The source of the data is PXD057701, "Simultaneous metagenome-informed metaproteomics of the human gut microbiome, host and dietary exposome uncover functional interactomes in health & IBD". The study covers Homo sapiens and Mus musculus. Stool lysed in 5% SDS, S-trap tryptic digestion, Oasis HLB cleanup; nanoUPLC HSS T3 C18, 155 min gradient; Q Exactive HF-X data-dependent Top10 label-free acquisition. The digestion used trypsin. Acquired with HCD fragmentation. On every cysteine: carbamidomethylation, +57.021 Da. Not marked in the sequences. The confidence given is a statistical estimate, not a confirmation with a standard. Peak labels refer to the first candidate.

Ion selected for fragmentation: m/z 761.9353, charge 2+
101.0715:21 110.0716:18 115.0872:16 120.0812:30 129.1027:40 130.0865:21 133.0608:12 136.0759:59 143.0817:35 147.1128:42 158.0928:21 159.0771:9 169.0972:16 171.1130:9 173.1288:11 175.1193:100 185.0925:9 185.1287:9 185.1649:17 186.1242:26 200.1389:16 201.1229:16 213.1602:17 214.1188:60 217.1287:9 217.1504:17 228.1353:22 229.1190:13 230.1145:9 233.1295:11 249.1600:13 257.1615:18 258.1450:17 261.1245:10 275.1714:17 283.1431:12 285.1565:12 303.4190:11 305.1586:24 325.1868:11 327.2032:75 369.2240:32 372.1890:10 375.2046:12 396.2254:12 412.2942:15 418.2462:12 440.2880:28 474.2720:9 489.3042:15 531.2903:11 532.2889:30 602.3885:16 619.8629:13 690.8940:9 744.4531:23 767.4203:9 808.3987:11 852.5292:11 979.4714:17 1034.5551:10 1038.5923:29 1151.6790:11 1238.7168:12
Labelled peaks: 147.1128: y1 +K, 275.1714: y2 +Q, 489.3042: y4 +TL, 602.3885: y5 +L, 852.5292: y7 +HI, 1038.5923: y9 +GE, 1151.6790: y10 +L, 1238.7168: y11 +S, 619.8629: y11^2+, 690.8940: y13^2+ +AA, 143.0817: b2 +AA, 214.1188: b3 +A, 285.1565: b4 +A, 372.1890: b5 +S, 808.3987: b9, 1034.5551: b11 +IL, 129.1027: y1-H2O, 130.0865: y1-NH3, 257.1615: y2-H2O, 258.1450: y2-NH3, 115.0872: a2, 186.1242: a3, 230.1145: int. AAS, 101.0715: Imm-Q, 110.0716: Imm-H
Putative IDs: {"AAAASLGEHILTLQK": "confident, 99%"}
Mods: none | Precursor mass error: +3.0 ppm | Matched intensity: 39% | Backbone bonds with an ion: 11 of 14 | Protein: Aminopeptidase NAALADL1 (Naaladl1, Q7M758) | Protein positions: 635-649 | Precursor neutral mass: 1521.856 Da | Residues the ladder does not order: G7-E8, T12-L13